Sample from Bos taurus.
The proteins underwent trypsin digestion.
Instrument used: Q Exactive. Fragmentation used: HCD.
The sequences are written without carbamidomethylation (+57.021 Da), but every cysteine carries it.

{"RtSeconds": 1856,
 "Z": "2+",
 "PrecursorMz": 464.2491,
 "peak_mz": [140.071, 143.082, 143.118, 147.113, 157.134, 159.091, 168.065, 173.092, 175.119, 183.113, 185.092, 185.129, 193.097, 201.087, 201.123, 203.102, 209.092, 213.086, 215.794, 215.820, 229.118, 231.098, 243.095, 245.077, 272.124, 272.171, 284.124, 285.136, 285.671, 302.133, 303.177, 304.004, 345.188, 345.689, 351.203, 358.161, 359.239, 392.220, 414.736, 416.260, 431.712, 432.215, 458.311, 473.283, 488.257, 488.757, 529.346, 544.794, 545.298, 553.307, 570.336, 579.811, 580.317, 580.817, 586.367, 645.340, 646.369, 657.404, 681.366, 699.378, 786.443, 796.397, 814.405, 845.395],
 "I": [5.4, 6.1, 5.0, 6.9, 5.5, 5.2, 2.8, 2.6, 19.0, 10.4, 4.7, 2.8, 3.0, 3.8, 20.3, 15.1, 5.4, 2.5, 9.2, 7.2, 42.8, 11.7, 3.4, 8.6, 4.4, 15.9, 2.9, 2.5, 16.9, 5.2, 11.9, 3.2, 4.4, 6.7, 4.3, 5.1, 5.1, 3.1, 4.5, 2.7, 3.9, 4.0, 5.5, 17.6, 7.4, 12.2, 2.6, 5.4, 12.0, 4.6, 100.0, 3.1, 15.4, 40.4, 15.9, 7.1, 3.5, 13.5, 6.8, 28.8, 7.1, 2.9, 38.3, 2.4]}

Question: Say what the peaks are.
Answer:
y(1) +R: 175.119
y(2) +Q: 303.177
y(3) +L: 416.260
y(4) +G: 473.283
y(5) +P: 570.336
y(5) 2+: 285.671
y(6) +E: 699.378
y(7) +D: 814.405
b(2) +ID: 229.118
b(3) +E: 358.161
y(5)-NH3: 553.307
y(6)-H2O: 681.366
y(7)-H2O: 796.397
a(2): 201.123
DE internal: 245.077
EPG internal: 284.124

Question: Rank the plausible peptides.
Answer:
1. IDEPGLQR [0.99]

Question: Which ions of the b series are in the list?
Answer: b2 and b3.